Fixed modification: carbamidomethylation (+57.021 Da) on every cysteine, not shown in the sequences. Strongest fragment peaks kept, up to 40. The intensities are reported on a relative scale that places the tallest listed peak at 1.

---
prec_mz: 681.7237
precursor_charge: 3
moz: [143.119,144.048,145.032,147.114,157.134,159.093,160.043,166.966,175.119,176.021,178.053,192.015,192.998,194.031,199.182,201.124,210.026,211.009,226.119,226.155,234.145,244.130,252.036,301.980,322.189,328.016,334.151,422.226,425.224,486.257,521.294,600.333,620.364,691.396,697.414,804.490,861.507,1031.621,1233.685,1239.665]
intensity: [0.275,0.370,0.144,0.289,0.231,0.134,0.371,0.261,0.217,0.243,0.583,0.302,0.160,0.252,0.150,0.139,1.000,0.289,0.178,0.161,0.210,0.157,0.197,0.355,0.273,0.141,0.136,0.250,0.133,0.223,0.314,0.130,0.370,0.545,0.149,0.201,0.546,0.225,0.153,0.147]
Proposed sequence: KDELPKVMAGLGIAVVSTSK
Confidence in the match: near certain, 99%
Formula: C90H159N23O28S
Theoretical neutral mass: 2042.1446 Da
Mass error: +2.3 ppm
Share of listed intensity explained: 37%
Measured neutral mass: 2042.149 Da
Residues the ladder does not order: K1-D2, E3-L4, P5-V7, M8-A9, G10-L11, S17-T18
Fragment assignments:
147.114: y1
159.093: y3-H2O++
226.119: b2-H2O
234.145: y2
244.130: b2
422.226: y4
486.257: b4
521.294: y5
620.364: y6
691.396: y7
804.490: y8
861.507: y9
1031.621: y11
1233.685: y13
1239.665: b12

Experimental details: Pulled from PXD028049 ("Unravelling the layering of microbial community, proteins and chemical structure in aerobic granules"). The sample: organism: microbial community (aerobic granular sludge); extract: cation exchange resin layer extraction, protein. The proteins had been digested by trypsin. These spectra were measured on Q Exactive HF.